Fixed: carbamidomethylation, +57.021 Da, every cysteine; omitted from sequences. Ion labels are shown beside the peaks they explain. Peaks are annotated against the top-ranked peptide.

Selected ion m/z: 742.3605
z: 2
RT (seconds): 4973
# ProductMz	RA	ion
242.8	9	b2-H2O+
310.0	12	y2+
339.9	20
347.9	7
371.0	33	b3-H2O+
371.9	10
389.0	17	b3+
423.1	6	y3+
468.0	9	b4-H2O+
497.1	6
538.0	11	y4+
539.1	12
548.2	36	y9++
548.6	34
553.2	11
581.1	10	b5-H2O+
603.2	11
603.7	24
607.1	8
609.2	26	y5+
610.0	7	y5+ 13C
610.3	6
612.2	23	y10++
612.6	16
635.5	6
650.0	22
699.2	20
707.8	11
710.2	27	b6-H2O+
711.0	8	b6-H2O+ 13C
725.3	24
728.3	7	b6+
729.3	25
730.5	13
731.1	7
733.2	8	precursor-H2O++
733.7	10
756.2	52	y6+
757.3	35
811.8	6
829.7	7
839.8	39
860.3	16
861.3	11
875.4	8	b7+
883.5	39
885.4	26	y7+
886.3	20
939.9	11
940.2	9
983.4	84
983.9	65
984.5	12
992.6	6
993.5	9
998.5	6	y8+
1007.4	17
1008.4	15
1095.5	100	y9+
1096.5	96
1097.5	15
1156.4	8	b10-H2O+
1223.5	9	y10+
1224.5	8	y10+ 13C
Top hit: EMQPLEFADIYK (0.99)
Molecular formula: C68H102N14O21S; Theoretical neutral mass: 1482.7065 Da; Precursor error: -0.0 ppm; Observed mass: 1482.706 Da

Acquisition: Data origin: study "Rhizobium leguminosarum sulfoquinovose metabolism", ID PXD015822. Origin (species): Rhizobium cf. leguminosarum. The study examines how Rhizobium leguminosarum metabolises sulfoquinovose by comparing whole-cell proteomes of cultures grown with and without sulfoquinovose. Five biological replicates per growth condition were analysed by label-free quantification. Sample conditions: material: whole cell lysate; treatment: sulfoquinovose. Proteins were subjected to digestion with trypsin. Mass spectrometer LTQ Orbitrap Elite, fragmentation CID. Fragment tolerance: 0.5 m/z.